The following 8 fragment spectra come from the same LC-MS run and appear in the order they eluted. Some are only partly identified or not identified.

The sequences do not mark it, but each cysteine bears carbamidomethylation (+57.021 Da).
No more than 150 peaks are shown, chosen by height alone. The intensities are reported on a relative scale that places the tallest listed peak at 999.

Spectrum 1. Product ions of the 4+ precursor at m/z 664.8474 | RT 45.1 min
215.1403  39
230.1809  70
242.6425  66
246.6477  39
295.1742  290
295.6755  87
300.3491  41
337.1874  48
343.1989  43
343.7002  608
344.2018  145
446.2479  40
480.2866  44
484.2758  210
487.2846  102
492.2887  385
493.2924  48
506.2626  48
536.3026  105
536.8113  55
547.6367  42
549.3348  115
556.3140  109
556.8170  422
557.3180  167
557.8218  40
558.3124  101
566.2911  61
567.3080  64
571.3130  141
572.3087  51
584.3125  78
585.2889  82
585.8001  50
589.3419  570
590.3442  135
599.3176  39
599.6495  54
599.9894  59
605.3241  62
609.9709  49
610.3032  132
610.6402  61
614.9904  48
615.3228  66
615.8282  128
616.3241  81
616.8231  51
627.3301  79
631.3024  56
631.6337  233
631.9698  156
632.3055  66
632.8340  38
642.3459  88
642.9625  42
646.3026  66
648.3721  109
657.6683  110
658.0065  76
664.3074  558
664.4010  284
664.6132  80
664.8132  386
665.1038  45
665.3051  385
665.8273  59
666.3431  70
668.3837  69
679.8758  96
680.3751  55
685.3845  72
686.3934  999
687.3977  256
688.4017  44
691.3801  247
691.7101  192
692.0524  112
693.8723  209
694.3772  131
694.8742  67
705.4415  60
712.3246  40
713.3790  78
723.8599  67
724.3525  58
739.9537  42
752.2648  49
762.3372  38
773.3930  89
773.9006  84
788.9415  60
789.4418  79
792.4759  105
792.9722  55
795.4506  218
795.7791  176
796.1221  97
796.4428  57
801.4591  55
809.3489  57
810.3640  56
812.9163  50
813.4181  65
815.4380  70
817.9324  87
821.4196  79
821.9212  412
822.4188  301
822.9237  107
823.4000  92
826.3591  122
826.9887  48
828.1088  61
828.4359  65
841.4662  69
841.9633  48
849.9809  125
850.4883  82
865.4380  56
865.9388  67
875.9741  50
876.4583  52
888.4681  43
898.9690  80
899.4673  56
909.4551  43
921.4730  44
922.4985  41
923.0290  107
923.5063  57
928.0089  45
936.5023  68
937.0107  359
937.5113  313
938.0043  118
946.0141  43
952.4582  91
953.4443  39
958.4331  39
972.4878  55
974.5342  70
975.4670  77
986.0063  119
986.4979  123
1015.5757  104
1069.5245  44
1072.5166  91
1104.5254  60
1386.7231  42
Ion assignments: y4 at 492.2887, y4^2 at 246.6477, y5 at 589.3419, y5^2 at 295.1742, y6 at 686.3934, y6^2 at 343.7002, y7 at 815.4380, y8 at 975.4670, y18^3 at 691.3801, y21^3 at 801.4591, b15^2 at 841.4662, b16^2 at 921.4730, b17^2 at 986.0063, b17^3 at 657.6683, y5-NH3 at 572.3087, y6-H2O at 668.3837, y8-NH3 at 958.4331, b5-H3PO4 at 487.2846, b7-NH3 at 762.3372, b15-H3PO4^2 at 792.4759, b17-H3PO4^2 at 937.0107, int. PPPVD at 506.2626, y5^2 iso1 at 295.6755, y6^2 iso1 at 344.2018, y4 iso1 at 493.2924, y5 iso1 at 590.3442, b17^3 iso1 at 658.0065, y6 iso1 at 687.3977, y6 iso2 at 688.4017, y18^3 iso1 at 691.7101, b15-H3PO4^2 iso1 at 792.9722, b15^2 iso1 at 841.9633, b17-H3PO4^2 iso1 at 937.5113
Possible peptides:
- SS[Phospho]PK[Label:2H(4)]TPPR[Label:13C(6)]R[Label:13C(6)]PVPVADCEPPPVDR[Label:13C(6)] - tentative
- SSPK[Label:2H(4)]T[Phospho]PPR[Label:13C(6)]R[Label:13C(6)]PVPVADCEPPPVDR[Label:13C(6)] - doubtful
- S[Phospho]SPK[Label:2H(4)]TPPR[Label:13C(6)]R[Label:13C(6)]PVPVADCEPPPVDR[Label:13C(6)] - doubtful
The doubt is over which residue is modified.

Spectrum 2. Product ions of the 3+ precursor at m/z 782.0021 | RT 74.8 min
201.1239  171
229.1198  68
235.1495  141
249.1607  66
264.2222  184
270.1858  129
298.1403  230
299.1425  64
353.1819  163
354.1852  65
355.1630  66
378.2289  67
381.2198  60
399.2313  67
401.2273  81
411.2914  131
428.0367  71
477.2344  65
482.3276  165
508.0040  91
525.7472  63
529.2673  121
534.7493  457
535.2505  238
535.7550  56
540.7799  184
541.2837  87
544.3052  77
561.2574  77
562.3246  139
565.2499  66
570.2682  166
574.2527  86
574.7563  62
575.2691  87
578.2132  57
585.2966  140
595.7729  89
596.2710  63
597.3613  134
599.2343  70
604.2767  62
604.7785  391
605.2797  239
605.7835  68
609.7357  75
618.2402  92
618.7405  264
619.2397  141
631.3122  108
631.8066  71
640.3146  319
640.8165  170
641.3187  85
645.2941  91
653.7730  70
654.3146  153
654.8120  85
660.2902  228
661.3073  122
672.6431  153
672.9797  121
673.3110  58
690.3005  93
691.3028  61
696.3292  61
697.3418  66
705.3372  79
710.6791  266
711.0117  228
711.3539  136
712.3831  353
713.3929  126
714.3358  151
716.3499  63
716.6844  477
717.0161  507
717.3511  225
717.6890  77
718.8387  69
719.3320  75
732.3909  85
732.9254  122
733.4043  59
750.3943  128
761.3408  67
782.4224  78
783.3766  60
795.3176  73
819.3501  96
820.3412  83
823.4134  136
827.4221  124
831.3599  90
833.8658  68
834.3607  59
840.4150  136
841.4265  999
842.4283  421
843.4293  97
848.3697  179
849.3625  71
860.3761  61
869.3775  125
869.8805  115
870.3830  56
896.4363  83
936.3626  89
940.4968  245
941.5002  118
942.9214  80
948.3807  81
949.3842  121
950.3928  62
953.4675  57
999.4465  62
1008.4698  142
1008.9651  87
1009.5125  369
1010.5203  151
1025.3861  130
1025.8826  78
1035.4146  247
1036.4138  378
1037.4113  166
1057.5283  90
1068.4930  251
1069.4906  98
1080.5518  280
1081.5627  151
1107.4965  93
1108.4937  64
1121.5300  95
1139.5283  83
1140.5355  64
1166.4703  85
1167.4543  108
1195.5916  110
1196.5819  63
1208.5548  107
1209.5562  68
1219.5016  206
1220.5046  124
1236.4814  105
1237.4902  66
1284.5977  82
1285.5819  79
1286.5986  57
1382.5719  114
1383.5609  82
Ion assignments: y2 at 264.2222, y3 at 411.2914, y4 at 482.3276, y5 at 597.3613, y6 at 712.3831, y7 at 841.4265, y8 at 940.4968, y9 at 1107.4965, b2 at 270.1858, b3 at 399.2313, b5 at 585.2966, b6 at 714.3358, b7 at 827.4221, b10 at 1166.4703, y7-H2O at 823.4134, y9-H3PO4 at 1009.5125, y10-H3PO4 at 1080.5518, y10-H3PO4^2 at 540.7799, y11-H3PO4 at 1195.5916, y15-H3PO4^2 at 831.3599, b3-H2O at 381.2198, b6-H2O at 696.3292, b8-H3PO4 at 896.4363, b9-H3PO4 at 953.4675, b9-H3PO4^2 at 477.2344, b10-H3PO4 at 1068.4930, b10-H3PO4^2 at 534.7493, b11-H3PO4 at 1139.5283, b11-H2O at 1219.5016, b11-H3PO4^2 at 570.2682, b12-H3PO4^2 at 653.7730, b10-H3PO4^2 iso1 at 535.2505, b10-H3PO4^2 iso2 at 535.7550, y10-H3PO4^2 iso1 at 541.2837, y6 iso1 at 713.3929, y7 iso1 at 842.4283, y7 iso2 at 843.4293, y8 iso1 at 941.5002, y9-H3PO4 iso1 at 1010.5203, b10-H3PO4 iso1 at 1069.4906, y10-H3PO4 iso1 at 1081.5627, y9 iso1 at 1108.4937, b11-H3PO4 iso1 at 1140.5355, b11-H2O iso1 at 1220.5046
Possible peptides:
- K[Label:2H(4)]HEADELS[Phospho]GDAS[Phospho]VEDDAFIK[Label:2H(4)] - confident

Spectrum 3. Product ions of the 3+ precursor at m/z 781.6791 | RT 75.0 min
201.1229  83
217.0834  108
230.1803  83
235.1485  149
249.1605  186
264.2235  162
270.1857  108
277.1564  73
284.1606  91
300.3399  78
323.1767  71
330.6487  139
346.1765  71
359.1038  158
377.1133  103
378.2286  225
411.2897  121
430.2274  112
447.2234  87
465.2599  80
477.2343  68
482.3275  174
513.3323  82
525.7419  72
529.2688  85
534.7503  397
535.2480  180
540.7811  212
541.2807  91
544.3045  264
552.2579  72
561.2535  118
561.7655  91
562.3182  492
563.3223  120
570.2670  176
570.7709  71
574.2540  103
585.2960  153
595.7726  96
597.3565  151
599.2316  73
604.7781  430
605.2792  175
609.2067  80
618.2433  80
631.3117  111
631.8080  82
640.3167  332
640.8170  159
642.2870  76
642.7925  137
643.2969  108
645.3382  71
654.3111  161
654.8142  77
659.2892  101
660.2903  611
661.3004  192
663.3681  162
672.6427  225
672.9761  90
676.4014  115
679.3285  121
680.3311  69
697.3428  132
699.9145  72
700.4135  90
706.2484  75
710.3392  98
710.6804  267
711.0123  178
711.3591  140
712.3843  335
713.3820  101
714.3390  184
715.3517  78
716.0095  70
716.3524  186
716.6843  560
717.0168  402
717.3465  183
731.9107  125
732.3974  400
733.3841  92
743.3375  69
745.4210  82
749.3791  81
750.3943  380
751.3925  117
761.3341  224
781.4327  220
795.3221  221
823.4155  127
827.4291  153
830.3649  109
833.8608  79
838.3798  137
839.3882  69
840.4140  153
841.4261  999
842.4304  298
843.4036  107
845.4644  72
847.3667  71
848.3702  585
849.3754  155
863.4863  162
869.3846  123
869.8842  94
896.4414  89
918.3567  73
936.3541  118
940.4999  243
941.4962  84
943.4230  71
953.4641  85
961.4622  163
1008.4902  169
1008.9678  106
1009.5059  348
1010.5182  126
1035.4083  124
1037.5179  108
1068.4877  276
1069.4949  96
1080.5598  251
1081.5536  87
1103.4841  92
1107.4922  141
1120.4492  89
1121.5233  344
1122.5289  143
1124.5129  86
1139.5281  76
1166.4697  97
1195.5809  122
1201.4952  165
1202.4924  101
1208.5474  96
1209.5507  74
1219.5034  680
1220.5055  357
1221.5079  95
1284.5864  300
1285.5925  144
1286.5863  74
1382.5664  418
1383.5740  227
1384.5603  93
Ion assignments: y6 at 660.2903, y6^2 at 330.6487, y7 at 761.3341, y8 at 848.3702, y9 at 961.4622, y10 at 1124.5129, b2 at 217.0834, b3 at 377.1133, b7 at 936.3541, b9 at 1120.4492, b10 at 1219.5034, b11 at 1382.5664, y4-H3PO4 at 378.2286, y5-H3PO4 at 465.2599, y6-H3PO4 at 562.3182, y6-H2O at 642.2870, y7-H3PO4 at 663.3681, y7-H2O at 743.3375, y8-H3PO4 at 750.3943, y8-H2O at 830.3649, y9-H3PO4 at 863.4863, y10-NH3 at 1107.4922, b3-H2O at 359.1038, b5-H3PO4 at 609.2067, b6-H3PO4 at 706.2484, b7-H3PO4 at 838.3798, b10-H3PO4 at 1121.5233, b10-H2O at 1201.4952, b11-H3PO4 at 1284.5864, b11-H3PO4^2 at 642.7925, b14-NH3^2 at 833.8608, int. PSV at 284.1606, int. PSVY at 447.2234, int. PK[Label:2H(4)]PSV at 513.3323, int. PK[Label:2H(4)]PSVY at 676.4014, y6-H3PO4 iso1 at 563.3223, b11-H3PO4^2 iso1 at 643.2969, y8-H3PO4 iso1 at 751.3925, b7-H3PO4 iso1 at 839.3882, y8 iso1 at 849.3754, b10-H3PO4 iso1 at 1122.5289, b10-H2O iso1 at 1202.4924, b10 iso1 at 1220.5055, b10 iso2 at 1221.5079, b11-H3PO4 iso1 at 1285.5925, b11-H3PO4 iso2 at 1286.5863, b11 iso1 at 1383.5740
Possible peptides:
- DTCYS[Phospho]PK[Label:2H(4)]PSVYLSTPSSAS[Phospho]K[Label:2H(4)] - leaning
- DTCYS[Phospho]PK[Label:2H(4)]PSVYLSTPSS[Phospho]ASK[Label:2H(4)] - doubtful
The doubt is over which residue is modified.

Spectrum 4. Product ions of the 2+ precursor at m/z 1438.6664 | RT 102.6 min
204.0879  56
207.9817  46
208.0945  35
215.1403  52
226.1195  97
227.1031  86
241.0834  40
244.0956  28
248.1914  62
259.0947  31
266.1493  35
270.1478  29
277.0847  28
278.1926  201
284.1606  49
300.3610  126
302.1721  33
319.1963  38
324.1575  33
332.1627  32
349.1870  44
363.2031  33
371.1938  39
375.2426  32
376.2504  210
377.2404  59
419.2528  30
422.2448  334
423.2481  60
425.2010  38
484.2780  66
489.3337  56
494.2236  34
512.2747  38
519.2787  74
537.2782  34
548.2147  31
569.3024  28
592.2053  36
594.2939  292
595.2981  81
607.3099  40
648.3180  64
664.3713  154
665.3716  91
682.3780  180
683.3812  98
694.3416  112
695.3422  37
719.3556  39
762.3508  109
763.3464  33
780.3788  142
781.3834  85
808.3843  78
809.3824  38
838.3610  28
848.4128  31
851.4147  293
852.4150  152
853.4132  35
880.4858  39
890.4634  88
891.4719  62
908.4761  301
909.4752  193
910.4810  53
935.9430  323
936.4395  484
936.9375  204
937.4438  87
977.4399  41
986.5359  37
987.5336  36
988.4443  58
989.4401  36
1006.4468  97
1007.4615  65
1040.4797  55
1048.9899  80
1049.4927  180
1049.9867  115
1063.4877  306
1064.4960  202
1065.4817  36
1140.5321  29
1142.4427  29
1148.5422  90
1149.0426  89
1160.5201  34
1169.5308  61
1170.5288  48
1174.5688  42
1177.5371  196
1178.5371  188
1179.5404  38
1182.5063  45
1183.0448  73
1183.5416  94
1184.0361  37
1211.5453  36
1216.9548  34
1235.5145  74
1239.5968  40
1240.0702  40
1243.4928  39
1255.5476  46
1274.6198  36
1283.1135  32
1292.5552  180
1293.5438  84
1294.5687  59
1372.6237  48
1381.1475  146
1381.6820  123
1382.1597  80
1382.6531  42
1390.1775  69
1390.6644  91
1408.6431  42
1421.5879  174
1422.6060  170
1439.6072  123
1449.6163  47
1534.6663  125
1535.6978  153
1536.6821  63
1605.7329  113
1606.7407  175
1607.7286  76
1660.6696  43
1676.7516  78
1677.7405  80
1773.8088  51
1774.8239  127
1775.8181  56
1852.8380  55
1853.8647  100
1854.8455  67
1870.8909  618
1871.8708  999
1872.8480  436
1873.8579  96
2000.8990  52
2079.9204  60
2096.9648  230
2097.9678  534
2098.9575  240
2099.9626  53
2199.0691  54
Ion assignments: y2 at 278.1926, y4 at 422.2448, y5 at 537.2782, y6 at 594.2939, y7 at 780.3788, y8 at 851.4147, y10 at 1063.4877, y11 at 1177.5371, y12 at 1292.5552, y13 at 1421.5879, y14 at 1534.6663, y15 at 1605.7329, y16 at 1676.7516, y17 at 1773.8088, y18 at 1870.8909, y18^2 at 935.9430, y20^2 at 1048.9899, b2 at 215.1403, b3 at 302.1721, b9 at 1006.4468, b20 at 2096.9648, y11-NH3 at 1160.5201, y18-H2O at 1852.8380, y18-NH3 at 1853.8647, y20-NH3^2 at 1040.4797, b3-H2O at 284.1606, b5-H3PO4 at 484.2780, b7-H3PO4 at 682.3780, b7-H2O at 762.3508, b9-H3PO4 at 908.4761, b9-H2O at 988.4443, b20-NH3 at 2079.9204, int. PE at 227.1031, int. PPA at 266.1493, int. PEP at 324.1575, int. PTPE at 425.2010, y4 iso1 at 423.2481, y6 iso1 at 595.2981, b7-H3PO4 iso1 at 683.3812, y7 iso1 at 781.3834, y8 iso1 at 852.4150, y8 iso2 at 853.4132, b9-H3PO4 iso1 at 909.4752, b9-H3PO4 iso2 at 910.4810, y18^2 iso1 at 936.4395, y18^2 iso2 at 936.9375, y18^2 iso3 at 937.4438, b9-H2O iso1 at 989.4401, y20^2 iso1 at 1049.4927, y20^2 iso2 at 1049.9867, y10 iso1 at 1064.4960, y11 iso1 at 1178.5371, y11 iso2 at 1179.5404, y15 iso1 at 1606.7407, b20 iso1 at 2097.9678, b20 iso2 at 2098.9575, b20 iso3 at 2099.9626
Possible peptides:
- ITSIS[Phospho]PTPEPPAALEDNPDAWGDGSPR[Label:13C(6)] - fairly confident
- ITSISPT[Phospho]PEPPAALEDNPDAWGDGSPR[Label:13C(6)] - doubtful
The doubt is over which residue is modified.

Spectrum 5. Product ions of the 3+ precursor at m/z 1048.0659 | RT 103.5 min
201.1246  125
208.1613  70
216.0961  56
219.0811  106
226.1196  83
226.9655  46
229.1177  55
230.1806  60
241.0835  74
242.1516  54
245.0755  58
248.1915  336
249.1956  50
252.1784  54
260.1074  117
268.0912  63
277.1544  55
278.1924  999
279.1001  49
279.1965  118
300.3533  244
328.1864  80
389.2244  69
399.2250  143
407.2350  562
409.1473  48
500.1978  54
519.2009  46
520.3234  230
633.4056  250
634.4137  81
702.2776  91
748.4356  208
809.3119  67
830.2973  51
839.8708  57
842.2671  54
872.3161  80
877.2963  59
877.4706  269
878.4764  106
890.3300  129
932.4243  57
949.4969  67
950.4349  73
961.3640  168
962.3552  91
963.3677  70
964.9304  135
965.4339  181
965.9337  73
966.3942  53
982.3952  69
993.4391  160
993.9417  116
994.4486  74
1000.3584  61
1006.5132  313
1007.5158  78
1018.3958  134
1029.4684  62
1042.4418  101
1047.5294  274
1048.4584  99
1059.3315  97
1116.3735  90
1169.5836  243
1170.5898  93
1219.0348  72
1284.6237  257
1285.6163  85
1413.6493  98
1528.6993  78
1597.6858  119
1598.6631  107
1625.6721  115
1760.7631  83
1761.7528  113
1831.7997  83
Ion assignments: y2 at 278.1924, y3 at 407.2350, y4 at 520.3234, y5 at 633.4056, y6 at 748.4356, y7 at 877.4706, y8 at 1006.5132, y9 at 1169.5836, y10 at 1284.6237, y11 at 1413.6493, y12 at 1528.6993, y17^2 at 1042.4418, b2 at 260.1074, b9 at 1059.3315, b10 at 1116.3735, y3-H2O at 389.2244, y13-H3PO4 at 1597.6858, y14-H3PO4 at 1760.7631, y15-H3PO4 at 1831.7997, y16-H3PO4^2 at 964.9304, y17-H3PO4^2 at 993.4391, b8-H3PO4 at 890.3300, b9-H3PO4 at 961.3640, b10-H3PO4 at 1018.3958, int. DI-CO at 201.1246, int. AGP at 226.1196, int. DI at 229.1177, int. ED at 245.0755, int. DY at 279.1001, y2 iso1 at 279.1965, y5 iso1 at 634.4137, y7 iso1 at 878.4764, y16-H3PO4^2 iso1 at 965.4339, y16-H3PO4^2 iso2 at 965.9337, y17-H3PO4^2 iso1 at 993.9417, y17-H3PO4^2 iso2 at 994.4486, y8 iso1 at 1007.5158, y9 iso1 at 1170.5898, y10 iso1 at 1285.6163, y14-H3PO4 iso1 at 1761.7528
Possible peptides:
- MQS[Phospho]SEDTEAGPAYS[Phospho]DEDYEEDIIEPR[Label:13C(6)] - tentative
- MQSS[Phospho]EDTEAGPAYS[Phospho]DEDYEEDIIEPR[Label:13C(6)] - tentative
- MQSSEDT[Phospho]EAGPAYS[Phospho]DEDYEEDIIEPR[Label:13C(6)] - doubtful
The doubt is over which residue is modified.

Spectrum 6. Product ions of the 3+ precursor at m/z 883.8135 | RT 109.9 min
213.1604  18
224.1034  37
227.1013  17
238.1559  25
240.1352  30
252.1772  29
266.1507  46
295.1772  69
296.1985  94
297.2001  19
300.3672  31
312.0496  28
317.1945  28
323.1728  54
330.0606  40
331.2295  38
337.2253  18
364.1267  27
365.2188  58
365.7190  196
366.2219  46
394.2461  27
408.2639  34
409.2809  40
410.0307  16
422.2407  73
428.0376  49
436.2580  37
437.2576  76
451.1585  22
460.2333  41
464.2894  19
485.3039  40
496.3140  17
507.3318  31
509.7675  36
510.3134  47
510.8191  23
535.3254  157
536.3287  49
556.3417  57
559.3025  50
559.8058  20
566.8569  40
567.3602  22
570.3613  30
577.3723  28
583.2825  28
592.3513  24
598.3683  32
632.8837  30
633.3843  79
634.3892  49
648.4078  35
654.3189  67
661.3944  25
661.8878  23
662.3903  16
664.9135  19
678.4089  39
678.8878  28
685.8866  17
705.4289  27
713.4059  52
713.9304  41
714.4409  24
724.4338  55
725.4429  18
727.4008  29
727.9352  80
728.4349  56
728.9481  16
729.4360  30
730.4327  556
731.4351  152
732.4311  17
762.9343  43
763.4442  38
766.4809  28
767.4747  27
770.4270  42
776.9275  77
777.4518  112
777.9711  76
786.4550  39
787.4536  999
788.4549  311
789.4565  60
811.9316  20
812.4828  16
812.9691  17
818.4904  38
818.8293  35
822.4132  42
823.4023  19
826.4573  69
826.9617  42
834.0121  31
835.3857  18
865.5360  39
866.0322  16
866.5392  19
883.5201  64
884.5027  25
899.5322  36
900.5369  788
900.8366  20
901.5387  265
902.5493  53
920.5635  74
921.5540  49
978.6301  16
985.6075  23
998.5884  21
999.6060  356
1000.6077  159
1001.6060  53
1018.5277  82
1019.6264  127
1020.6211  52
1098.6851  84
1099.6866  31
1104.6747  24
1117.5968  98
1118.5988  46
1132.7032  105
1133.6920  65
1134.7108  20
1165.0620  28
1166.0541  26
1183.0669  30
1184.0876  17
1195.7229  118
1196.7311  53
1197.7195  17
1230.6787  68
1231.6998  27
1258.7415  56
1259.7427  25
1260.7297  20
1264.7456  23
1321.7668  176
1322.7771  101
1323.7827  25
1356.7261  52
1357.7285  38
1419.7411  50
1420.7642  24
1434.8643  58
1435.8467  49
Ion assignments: y2 at 252.1772, y4 at 437.2576, y6 at 633.3843, y6^2 at 317.1945, y7 at 730.4327, y7^2 at 365.7190, y8 at 787.4536, y9 at 900.5369, y10 at 999.6060, y11 at 1098.6851, y12 at 1195.7229, y12^2 at 598.3683, y14 at 1419.7411, b4 at 451.1585, b5 at 583.2825, b6 at 654.3189, b8 at 822.4132, b9^2 at 460.2333, b10 at 1018.5277, b10^2 at 509.7675, b11 at 1117.5968, b11^2 at 559.3025, b12 at 1230.6787, y7-NH3 at 713.4059, y8-NH3 at 770.4270, y13-H3PO4 at 1264.7456, y13-H3PO4^2 at 632.8837, y14-H3PO4 at 1321.7668, y14-H3PO4^2 at 661.3944, y15-H3PO4 at 1434.8643, b5-H3PO4 at 485.3039, b6-H3PO4 at 556.3417, b8-H3PO4 at 724.4338, b11-H3PO4 at 1019.6264, b11-H3PO4^2 at 510.3134, b12-H3PO4 at 1132.7032, b12-H3PO4^2 at 566.8569, b14-H3PO4 at 1356.7261, b15-H3PO4^2 at 727.4008, b16-H3PO4^2 at 776.9275, b17-H3PO4^2 at 826.4573, int. VL at 213.1604, int. APA at 240.1352, int. PAP at 266.1507, int. PVV at 296.1985, int. PTK[Label:2H(4)] at 331.2295, int. S[Phospho]PV at 364.1267, int. PAPV at 365.2188, int. PVVL at 409.2809, int. PAPVV at 464.2894, int. PAPVVL at 577.3723, int. PVV iso1 at 297.2001, y7^2 iso1 at 366.2219, b11-H3PO4^2 iso1 at 510.8191, b11^2 iso1 at 559.8058, b12-H3PO4^2 iso1 at 567.3602, y6 iso1 at 634.3892, b8-H3PO4 iso1 at 725.4429, y7 iso1 at 731.4351, y8 iso1 at 788.4549, y8 iso2 at 789.4565, b17-H3PO4^2 iso1 at 826.9617, y9 iso1 at 901.5387, y9 iso2 at 902.5493, y10 iso1 at 1000.6077, y10 iso2 at 1001.6060, b11-H3PO4 iso1 at 1020.6211, y11 iso1 at 1099.6866, b11 iso1 at 1118.5988, y12 iso1 at 1196.7311, y14-H3PO4 iso1 at 1322.7771, y14-H3PO4 iso2 at 1323.7827, b14-H3PO4 iso1 at 1357.7285
Possible peptides:
- AT[Phospho]PTK[Label:2H(4)]APAPVVLGS[Phospho]PVVLGPPVGQAR[Label:13C(6)] - fairly confident
- ATPT[Phospho]K[Label:2H(4)]APAPVVLGS[Phospho]PVVLGPPVGQAR[Label:13C(6)] - doubtful
The doubt is over which residue is modified.

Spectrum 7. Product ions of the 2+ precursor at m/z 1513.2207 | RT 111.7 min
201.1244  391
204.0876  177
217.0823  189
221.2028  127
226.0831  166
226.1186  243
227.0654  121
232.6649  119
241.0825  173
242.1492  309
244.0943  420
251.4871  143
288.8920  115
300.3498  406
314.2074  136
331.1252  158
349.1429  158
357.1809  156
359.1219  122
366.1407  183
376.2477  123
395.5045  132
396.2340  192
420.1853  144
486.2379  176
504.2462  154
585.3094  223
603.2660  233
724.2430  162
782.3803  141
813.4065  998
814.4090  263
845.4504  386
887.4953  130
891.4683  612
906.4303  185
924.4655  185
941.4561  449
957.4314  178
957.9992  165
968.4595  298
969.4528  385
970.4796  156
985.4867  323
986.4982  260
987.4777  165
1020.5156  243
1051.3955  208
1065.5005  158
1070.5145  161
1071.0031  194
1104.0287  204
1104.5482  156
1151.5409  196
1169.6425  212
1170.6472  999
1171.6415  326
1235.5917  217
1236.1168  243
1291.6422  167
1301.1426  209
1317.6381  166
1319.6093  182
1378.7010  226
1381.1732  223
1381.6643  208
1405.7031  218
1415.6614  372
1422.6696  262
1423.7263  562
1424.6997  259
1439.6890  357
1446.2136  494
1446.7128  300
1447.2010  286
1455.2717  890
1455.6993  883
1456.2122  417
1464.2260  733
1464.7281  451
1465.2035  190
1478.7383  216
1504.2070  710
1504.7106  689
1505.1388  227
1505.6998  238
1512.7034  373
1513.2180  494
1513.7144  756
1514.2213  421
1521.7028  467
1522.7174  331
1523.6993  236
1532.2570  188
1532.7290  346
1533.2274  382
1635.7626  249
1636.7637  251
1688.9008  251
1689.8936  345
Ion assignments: y4 at 603.2660, y6 at 813.4065, y7 at 941.4561, y9 at 1170.6472, y12 at 1521.7028, y18^2 at 1104.0287, b3 at 357.1809, b4 at 504.2462, b8 at 906.4303, y10-H2O at 1319.6093, y12-H3PO4 at 1423.7263, y24-H2O^2 at 1439.6890, b4-H2O at 486.2379, b5-H2O at 585.3094, b9-H2O at 987.4777, precursor-H3PO4^2 at 1464.2260, precursor-H2O^2 at 1504.2070, precursor^2 at 1513.2180, y6 iso1 at 814.4090, y9 iso1 at 1171.6415, precursor-H3PO4^2 iso1 at 1464.7281, precursor-H2O^2 iso1 at 1504.7106, precursor^2 iso1 at 1513.7144, precursor^2 iso2 at 1514.2213, y12 iso1 at 1522.7174
Possible peptides:
- ELNFVTDSVEQELPSS[Phospho]PK[Label:2H(4)]QPICFDR[Label:13C(6)] - fairly confident
- ELNFVTDSVEQELPS[Phospho]SPK[Label:2H(4)]QPICFDR[Label:13C(6)] - doubtful
The doubt is over which residue is modified.

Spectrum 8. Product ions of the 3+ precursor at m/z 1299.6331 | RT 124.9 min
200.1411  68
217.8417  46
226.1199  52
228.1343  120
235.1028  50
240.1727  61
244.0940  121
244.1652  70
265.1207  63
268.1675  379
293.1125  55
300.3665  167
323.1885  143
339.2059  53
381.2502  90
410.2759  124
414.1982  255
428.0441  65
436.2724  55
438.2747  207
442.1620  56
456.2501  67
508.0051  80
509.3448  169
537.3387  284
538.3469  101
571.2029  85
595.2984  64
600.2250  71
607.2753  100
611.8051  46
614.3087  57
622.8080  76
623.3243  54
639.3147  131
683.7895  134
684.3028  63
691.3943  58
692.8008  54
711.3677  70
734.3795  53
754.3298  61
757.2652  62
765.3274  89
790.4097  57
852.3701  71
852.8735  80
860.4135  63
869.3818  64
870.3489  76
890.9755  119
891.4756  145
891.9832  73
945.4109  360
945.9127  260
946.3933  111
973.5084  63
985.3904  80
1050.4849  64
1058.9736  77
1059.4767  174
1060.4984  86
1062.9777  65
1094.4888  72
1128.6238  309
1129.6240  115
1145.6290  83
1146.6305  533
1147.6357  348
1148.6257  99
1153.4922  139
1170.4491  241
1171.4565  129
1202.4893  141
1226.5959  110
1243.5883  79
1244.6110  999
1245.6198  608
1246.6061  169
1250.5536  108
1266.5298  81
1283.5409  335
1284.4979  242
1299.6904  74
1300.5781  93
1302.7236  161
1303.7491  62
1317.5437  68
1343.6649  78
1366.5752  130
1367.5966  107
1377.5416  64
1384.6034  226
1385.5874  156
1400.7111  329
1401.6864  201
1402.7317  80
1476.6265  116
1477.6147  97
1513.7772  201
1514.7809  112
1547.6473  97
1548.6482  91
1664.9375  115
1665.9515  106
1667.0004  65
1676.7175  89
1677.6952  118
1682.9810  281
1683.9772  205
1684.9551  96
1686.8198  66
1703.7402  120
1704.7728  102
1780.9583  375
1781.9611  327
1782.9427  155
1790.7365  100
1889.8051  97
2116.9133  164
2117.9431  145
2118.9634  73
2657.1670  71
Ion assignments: y3 at 323.1885, y4 at 436.2724, y8 at 860.4135, y9 at 973.5084, y12 at 1244.6110, y12^2 at 622.8080, y13 at 1343.6649, y14 at 1400.7111, y15 at 1513.7772, y18 at 1780.9583, y18^2 at 890.9755, b4 at 414.1982, b7 at 639.3147, b8 at 754.3298, b9 at 869.3818, b12 at 1170.4491, b13 at 1283.5409, b14 at 1384.6034, b15 at 1547.6473, b16 at 1676.7175, b17 at 1790.7365, b18 at 1889.8051, b20 at 2116.9133, y7-H3PO4 at 691.3943, y12-H3PO4 at 1146.6305, y12-H2O at 1226.5959, y14-H3PO4 at 1302.7236, y18-H3PO4 at 1682.9810, b13-NH3 at 1266.5298, b14-H2O at 1366.5752, int. VQ-CO at 200.1411, int. PGA at 226.1199, int. VQ at 228.1343, int. QD at 244.0940, int. TY at 265.1207, int. VPA at 268.1675, int. YE at 293.1125, int. PAVL at 381.2502, int. PAVLG at 438.2747, int. PAVLGV at 537.3387, int. PGADDD at 571.2029, int. PAVLGV iso1 at 538.3469, y18^2 iso1 at 891.4756, y18^2 iso2 at 891.9832, y12-H3PO4 iso1 at 1147.6357, b12 iso1 at 1171.4565, y12 iso1 at 1245.6198, y15 iso1 at 1514.7809, b15 iso1 at 1548.6482, y18-H3PO4 iso1 at 1683.9772, y18 iso1 at 1781.9611
Possible peptides:
- LGQDPGADDDGEITYENVQVPAVLGVPSSLASS[Phospho]VLGDK[Label:2H(4)] - tentative
- LGQDPGADDDGEITYENVQVPAVLGVPSSLAS[Phospho]SVLGDK[Label:2H(4)] - tentative
The doubt is over which residue is modified.

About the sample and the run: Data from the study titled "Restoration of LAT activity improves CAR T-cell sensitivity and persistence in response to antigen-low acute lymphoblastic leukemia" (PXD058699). Sample origin: Homo sapiens. Recorded for this sample: strain: Jurkat (CD22BBz CAR clone) co-incubated with NALM6; material: cells; time: 15 min co-incubation; extract: phosphopeptides (TiO2 and Fe-NTA enrichment); fraction: high pH fraction 6. Cleavage enzyme: trypsin. Tandem mass spectra were obtained on Q Exactive HF-X by means of HCD fragmentation.